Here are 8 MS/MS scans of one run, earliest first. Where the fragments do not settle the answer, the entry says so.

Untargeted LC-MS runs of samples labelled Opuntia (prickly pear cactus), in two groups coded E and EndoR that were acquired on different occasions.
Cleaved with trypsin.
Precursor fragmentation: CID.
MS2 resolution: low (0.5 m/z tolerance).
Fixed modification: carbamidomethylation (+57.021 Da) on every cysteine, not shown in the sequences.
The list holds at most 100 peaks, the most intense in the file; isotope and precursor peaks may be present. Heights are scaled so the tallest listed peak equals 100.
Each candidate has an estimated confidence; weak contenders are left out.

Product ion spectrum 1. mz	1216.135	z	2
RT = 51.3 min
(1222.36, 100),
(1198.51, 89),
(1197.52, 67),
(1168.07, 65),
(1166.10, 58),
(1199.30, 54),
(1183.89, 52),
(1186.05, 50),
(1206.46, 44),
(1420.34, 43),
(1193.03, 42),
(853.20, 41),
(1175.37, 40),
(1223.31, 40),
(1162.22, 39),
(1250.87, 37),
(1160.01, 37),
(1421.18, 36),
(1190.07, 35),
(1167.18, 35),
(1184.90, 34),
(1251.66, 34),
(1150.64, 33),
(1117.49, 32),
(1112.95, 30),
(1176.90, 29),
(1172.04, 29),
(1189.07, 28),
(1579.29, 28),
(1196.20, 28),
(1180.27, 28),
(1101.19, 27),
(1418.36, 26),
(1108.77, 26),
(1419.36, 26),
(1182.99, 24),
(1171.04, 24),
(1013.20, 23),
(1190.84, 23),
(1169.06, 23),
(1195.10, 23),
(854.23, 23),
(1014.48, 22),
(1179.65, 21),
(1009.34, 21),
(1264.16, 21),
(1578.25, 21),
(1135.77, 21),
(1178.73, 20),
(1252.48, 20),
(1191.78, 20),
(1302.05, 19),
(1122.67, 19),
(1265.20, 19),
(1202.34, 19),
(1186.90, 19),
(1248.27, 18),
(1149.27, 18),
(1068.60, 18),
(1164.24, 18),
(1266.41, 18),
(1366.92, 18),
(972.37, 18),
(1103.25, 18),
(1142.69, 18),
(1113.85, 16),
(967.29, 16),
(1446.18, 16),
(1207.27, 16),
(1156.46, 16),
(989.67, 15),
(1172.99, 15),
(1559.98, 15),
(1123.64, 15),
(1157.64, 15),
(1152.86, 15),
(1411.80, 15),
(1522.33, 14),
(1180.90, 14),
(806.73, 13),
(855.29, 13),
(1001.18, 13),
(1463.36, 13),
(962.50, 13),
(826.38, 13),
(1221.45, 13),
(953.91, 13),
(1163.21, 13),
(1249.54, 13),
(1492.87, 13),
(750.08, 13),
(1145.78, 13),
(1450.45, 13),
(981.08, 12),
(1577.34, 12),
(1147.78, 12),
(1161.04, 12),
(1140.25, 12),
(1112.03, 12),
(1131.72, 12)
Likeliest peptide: unknown

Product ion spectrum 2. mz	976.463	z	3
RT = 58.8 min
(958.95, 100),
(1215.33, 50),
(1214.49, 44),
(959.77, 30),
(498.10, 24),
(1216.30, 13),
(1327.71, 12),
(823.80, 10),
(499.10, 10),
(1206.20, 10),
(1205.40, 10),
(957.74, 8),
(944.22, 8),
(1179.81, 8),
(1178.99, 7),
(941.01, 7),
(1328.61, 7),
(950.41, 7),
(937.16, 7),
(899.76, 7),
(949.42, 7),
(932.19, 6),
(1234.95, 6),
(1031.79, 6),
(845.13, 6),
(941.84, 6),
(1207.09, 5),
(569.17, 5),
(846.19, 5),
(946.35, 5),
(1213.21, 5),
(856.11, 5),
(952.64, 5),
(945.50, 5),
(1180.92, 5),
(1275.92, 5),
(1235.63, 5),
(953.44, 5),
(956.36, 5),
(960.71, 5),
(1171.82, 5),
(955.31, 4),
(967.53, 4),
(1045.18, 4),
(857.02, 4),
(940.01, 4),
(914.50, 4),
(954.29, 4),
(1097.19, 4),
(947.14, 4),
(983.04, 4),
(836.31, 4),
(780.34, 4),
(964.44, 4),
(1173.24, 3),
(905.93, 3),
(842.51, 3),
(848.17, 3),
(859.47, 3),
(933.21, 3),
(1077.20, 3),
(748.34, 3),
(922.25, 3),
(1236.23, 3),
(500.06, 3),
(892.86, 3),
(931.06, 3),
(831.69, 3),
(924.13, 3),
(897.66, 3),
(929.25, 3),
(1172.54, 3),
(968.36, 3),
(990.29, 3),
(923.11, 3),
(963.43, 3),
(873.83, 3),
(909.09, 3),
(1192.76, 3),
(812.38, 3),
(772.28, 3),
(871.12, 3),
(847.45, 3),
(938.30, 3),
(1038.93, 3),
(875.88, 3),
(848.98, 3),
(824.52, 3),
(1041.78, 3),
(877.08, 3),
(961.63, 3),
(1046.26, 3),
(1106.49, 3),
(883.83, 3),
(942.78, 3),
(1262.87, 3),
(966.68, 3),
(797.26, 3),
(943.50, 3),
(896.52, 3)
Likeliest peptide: VAAASAAQCLHAPMVDTWTVM[Oxidation]EAPEPR isolated at M+2 - tentative, 40%
Peak annotations: y4 = 498.10; y4 13C = 499.10; y5 = 569.17; y7 = 845.13; y8 = 944.22; b23-H2O^2+ = 1205.40; b23-NH3^2+ = 1206.20; b23^2+ = 1214.49; b25^2+ = 1327.71

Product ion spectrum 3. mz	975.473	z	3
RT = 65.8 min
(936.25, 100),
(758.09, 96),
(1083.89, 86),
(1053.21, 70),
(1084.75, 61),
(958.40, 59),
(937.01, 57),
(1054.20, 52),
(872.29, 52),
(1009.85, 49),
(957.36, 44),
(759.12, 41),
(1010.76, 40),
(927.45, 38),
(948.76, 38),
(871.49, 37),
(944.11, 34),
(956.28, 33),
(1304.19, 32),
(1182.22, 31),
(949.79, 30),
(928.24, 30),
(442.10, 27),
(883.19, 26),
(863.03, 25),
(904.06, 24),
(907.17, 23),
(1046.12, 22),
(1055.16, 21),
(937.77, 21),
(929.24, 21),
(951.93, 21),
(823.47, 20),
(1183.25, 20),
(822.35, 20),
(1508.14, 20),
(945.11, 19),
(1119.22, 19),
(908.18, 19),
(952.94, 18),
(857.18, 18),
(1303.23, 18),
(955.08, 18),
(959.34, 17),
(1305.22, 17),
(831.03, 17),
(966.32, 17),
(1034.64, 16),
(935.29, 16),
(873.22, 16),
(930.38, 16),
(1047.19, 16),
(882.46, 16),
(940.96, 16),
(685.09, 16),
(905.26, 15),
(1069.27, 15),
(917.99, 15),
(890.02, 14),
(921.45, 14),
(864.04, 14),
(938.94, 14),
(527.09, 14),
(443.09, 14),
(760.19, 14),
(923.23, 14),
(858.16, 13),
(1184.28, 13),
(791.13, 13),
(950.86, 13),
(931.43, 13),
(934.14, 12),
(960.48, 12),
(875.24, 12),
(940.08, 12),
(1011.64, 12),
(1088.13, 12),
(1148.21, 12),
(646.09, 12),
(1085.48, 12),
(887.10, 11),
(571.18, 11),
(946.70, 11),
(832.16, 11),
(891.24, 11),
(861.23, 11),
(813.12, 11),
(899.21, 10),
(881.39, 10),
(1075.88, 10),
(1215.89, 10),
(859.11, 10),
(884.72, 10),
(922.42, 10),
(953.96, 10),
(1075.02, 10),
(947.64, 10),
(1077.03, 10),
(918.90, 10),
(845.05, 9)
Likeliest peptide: FNQPIFHCNN[Deamidated]ISGLVEPVVPENENR - speculative, 25%; else FNQPIFHCN[Deamidated]NISGLVEPVVPENENR - speculative, 25%; else FN[Deamidated]QPIFHCNNISGLVEPVVPENENR - speculative, 10%
Too few site-determining ions to place the modification firmly.
Peak annotations (first sequence): y6 = 758.09; y6 13C = 759.12; b14^2+ = 822.35; y7 = 857.18; b15^2+ = 872.29; b16-H2O^2+ = 927.45; b16^2+ = 936.25; y17^2+ = 940.96; y8 = 956.28; y9 = 1053.21; y9 13C = 1054.20; b19^2+ = 1083.89; y10 = 1182.22; y10 13C = 1183.25

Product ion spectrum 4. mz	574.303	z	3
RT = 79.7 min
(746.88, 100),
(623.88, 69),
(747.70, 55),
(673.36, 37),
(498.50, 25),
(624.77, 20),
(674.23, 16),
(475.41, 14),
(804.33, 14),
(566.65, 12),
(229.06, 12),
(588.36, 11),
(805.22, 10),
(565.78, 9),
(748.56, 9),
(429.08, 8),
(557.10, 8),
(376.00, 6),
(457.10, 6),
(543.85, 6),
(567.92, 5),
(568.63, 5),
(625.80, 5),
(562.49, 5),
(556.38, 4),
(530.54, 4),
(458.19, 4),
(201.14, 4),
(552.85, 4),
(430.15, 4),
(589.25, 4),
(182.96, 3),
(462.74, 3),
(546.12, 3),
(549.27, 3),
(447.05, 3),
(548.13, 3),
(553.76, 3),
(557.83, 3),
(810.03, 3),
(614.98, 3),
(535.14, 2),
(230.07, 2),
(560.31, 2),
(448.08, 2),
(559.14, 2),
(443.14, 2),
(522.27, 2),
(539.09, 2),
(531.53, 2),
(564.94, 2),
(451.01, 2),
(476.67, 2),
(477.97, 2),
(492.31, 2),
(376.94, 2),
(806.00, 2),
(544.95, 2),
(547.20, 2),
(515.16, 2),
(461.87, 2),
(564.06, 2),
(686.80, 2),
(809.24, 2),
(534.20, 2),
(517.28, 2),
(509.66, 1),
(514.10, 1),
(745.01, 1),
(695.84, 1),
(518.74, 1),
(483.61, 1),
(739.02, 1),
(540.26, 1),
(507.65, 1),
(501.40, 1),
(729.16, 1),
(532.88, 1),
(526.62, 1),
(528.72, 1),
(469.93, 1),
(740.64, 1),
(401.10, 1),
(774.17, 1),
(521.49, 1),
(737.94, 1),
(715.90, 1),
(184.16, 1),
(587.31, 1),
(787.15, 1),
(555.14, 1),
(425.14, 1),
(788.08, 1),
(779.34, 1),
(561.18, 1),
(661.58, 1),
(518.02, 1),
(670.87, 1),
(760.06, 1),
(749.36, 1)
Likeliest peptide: LDFVADHPFMFLIR - fair, 70%; else IDFVADHPFMFLIR - speculative, 25%
Mass alone cannot separate the I and L versions.
Peak annotations (first sequence): b2 = 229.06; b3 = 376.00; b3 13C = 376.94; b4 = 475.41; y12^3+ = 498.50; b5 = 546.12; y9^2+ = 588.36; y10^2+ = 623.88; y11^2+ = 673.36; y12^2+ = 746.88; y13^2+ = 804.33

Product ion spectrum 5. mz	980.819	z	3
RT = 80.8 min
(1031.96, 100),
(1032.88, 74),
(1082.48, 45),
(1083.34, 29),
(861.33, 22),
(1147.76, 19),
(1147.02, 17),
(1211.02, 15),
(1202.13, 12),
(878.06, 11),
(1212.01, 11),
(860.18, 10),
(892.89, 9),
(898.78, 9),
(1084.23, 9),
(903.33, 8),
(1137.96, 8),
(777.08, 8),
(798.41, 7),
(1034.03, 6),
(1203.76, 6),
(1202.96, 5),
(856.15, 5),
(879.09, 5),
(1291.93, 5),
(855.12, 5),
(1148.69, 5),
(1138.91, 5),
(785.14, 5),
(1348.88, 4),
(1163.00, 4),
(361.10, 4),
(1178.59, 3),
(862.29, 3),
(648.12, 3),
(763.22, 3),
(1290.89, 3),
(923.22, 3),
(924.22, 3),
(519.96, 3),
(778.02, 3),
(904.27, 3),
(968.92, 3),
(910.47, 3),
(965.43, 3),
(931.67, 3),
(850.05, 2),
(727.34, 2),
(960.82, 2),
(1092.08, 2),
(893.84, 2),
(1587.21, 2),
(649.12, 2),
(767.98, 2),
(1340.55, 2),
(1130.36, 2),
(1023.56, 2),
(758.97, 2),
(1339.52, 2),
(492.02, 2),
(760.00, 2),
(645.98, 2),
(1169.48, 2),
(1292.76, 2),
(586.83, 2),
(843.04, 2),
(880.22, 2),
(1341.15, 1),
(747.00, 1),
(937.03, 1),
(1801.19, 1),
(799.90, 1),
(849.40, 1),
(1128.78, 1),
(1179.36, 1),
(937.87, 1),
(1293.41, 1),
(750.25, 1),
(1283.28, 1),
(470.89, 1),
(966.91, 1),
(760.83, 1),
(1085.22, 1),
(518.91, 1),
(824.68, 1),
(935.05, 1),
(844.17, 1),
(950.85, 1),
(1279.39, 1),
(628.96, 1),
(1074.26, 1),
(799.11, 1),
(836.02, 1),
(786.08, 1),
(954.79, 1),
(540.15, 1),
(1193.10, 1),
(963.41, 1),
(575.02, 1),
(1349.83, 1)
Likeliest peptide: unidentified

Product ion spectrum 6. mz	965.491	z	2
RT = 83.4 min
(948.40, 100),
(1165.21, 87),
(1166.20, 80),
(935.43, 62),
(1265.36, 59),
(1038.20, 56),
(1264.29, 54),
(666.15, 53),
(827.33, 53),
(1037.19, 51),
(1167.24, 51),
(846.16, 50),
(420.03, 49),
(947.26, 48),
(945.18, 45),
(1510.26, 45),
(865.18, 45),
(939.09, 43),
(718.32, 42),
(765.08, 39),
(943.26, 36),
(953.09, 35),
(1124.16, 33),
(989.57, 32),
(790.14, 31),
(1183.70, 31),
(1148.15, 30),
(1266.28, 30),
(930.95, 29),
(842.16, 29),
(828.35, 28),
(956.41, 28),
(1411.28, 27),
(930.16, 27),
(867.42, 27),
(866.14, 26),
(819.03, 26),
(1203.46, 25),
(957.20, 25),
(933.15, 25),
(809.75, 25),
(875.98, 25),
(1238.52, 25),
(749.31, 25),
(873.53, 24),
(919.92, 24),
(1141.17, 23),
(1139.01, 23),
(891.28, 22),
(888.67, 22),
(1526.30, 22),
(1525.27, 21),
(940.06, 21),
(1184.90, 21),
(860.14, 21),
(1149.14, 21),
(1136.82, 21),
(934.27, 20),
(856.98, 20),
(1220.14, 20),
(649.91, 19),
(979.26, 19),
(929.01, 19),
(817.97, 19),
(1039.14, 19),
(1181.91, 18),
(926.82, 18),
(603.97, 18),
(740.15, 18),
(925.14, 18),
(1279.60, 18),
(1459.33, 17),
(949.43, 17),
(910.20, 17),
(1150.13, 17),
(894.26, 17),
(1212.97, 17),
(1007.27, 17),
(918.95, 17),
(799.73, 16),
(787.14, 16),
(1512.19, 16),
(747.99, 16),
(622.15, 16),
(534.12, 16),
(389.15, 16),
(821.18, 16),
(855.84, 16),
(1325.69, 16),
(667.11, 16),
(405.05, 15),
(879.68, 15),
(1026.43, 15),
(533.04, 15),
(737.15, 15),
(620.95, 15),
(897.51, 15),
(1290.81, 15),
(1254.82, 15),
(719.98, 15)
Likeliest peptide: YLQNFVQATFNALSADK - firm, 99%
Modified residues: none | Calculated mass: 1928.9632 Da | Bonds covered: 11 of 16 | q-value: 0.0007 | Specificity: one end was not made by the enzyme
Peak annotations: b3 = 405.05; y4 = 420.03; y5 = 533.04; y6 = 603.97; b5 = 666.15; b5 13C = 667.11; y7 = 718.32; a6 = 737.15; b6-NH3 = 747.99; b6 = 765.08; y15^2+ = 827.33; y8 = 865.18; y8 13C = 866.14; p-H2O^2+ = 956.41; y10 = 1037.19; y11 = 1165.21; y11 13C = 1166.20; y12 = 1264.29; y13 = 1411.28

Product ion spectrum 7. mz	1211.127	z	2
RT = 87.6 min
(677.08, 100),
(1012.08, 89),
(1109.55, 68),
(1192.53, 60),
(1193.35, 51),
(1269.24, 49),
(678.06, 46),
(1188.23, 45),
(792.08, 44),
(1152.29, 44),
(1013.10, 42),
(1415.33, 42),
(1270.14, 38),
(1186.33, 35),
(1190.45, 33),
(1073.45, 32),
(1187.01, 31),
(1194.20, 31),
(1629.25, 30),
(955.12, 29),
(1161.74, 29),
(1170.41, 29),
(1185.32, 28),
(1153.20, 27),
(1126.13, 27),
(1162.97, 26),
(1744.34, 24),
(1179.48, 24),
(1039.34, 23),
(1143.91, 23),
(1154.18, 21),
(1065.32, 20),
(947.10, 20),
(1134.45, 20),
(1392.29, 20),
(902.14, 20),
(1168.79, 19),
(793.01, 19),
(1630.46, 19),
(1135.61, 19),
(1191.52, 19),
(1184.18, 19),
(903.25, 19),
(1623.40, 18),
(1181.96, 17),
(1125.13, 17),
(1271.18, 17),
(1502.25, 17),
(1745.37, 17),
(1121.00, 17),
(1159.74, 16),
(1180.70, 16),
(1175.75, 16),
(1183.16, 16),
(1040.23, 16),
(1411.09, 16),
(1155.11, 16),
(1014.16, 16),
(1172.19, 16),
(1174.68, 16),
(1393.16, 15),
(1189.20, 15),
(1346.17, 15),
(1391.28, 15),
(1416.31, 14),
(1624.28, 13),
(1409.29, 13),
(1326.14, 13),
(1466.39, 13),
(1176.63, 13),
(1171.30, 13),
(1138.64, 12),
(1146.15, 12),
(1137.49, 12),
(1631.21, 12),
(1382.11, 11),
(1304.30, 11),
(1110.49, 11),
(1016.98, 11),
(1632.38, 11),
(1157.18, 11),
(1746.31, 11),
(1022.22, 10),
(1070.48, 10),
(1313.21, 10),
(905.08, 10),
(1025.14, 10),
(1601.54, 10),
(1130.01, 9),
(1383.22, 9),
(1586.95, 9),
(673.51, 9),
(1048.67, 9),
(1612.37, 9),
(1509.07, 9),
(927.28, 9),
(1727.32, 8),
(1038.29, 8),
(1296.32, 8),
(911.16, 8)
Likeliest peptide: IQVSDAAIQLLGSLGYDPNYGAR - speculative, 30%
Peak annotations: y6 = 677.08; y6 13C = 678.06; y7 = 792.08; y7 13C = 793.01; y8 = 955.12; y9 = 1012.08; y9 13C = 1013.10; b10-NH3 = 1022.22; b10 = 1039.34; b10 13C = 1040.23; y10 = 1125.13; b11-H2O = 1134.45; b11 = 1152.29; b11 13C = 1153.20; y12 = 1269.24; y12 13C = 1270.14; y15 = 1623.40; y15 13C = 1624.28

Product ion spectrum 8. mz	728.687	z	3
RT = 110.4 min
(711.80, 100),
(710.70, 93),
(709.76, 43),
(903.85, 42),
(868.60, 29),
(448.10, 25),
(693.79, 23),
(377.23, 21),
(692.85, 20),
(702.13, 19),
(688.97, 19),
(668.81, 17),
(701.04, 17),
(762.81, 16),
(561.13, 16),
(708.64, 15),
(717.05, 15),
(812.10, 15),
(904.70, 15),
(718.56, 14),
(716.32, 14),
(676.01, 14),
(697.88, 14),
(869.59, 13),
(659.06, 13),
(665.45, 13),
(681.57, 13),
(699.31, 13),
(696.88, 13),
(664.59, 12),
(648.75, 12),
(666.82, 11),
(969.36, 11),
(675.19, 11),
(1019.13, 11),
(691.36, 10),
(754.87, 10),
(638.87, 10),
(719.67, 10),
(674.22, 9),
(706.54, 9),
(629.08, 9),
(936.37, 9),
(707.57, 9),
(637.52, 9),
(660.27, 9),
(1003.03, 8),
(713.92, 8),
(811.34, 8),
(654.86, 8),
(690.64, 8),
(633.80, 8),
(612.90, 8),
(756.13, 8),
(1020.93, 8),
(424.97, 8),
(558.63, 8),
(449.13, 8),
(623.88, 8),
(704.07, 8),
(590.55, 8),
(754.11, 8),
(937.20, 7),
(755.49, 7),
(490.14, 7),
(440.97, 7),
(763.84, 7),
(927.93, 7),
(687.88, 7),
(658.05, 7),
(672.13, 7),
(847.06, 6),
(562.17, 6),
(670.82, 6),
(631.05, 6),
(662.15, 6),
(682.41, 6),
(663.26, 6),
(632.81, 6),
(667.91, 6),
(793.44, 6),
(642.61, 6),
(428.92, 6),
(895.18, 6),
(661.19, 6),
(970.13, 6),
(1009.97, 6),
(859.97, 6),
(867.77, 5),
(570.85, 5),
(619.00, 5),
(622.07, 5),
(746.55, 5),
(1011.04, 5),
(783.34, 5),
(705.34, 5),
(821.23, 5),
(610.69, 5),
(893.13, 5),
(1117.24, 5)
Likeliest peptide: QDDGPYPTELMDFLIAMVK isolated at M+1 - firm, 99%
Modified residues: none | Calculated mass: 2182.0326 Da | Bonds covered: 8 of 18 | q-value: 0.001
Peak annotations: y3 = 377.23; y4 = 448.10; y4 13C = 449.13; y5 = 561.13; y5 13C = 562.17; b6-H2O = 658.05; b6-NH3 = 659.06; y6 = 674.22; b6 = 676.01; b12^2+ = 681.57; b7-NH3 = 756.13; y7 = 821.23; b15^2+ = 868.60; b16^2+ = 903.85; y8 = 936.37; b17^2+ = 969.36; b18^2+ or y18-H2O^2+ = 1019.13